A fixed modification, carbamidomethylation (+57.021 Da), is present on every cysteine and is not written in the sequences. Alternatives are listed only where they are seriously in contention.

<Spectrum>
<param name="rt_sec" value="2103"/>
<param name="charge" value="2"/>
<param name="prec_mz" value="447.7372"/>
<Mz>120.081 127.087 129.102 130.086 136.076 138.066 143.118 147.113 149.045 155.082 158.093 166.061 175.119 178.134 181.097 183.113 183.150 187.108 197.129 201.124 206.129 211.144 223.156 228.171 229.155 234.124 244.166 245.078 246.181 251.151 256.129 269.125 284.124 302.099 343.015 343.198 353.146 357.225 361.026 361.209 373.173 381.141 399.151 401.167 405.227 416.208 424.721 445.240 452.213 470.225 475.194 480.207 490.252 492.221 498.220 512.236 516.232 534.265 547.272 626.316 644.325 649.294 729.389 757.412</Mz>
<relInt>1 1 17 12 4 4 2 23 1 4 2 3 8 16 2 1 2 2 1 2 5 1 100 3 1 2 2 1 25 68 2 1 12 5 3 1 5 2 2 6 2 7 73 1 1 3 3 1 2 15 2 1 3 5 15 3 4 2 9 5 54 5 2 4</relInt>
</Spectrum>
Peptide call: HLPGEDVK, probability 0.99
Mods: none | Chemical formula: C39H63N11O13 | Mass error: -0.9 ppm | Intensity explained: 79% | Source protein: Solute carrier family 12 member 5 (SLC12A5, Q9H2X9) | Protein's organism: Homo sapiens | Order not fixed by the main ion series: none
Fragment matches:
mz,ion
127.087,PG-CO internal
129.102,y1-H2O
130.086,y1-NH3
147.113,y1
155.082,PG internal
183.150,LP-CO internal
211.144,LP internal
223.156,a2
228.171,y2-H2O
229.155,y2-NH3
245.078,ED internal
246.181,y2
251.151,b2
284.124,PGE internal
302.099,GED internal
343.198,y3-H2O
361.209,y3
399.151,PGED internal
401.167,GEDV internal
405.227,b4
490.252,y4
498.220,PGEDV internal
534.265,b5
547.272,y5
626.316,y6-H2O
644.325,y6
649.294,b6
757.412,y7

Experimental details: The sample was taken from Homo sapiens. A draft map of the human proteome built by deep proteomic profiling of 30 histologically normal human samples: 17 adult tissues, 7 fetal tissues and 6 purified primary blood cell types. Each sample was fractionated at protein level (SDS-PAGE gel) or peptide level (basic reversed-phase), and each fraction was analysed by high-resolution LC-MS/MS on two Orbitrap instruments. Recorded for this sample: clinical group: histologically normal; time: fetal; material: brain; extract: basic reversed-phase peptide fractionation; method: basic reversed-phase fractionation, LTQ Orbitrap Elite; fraction: 03. The protein sample was treated with trypsin for digestion. Ion dissociation was performed by HCD.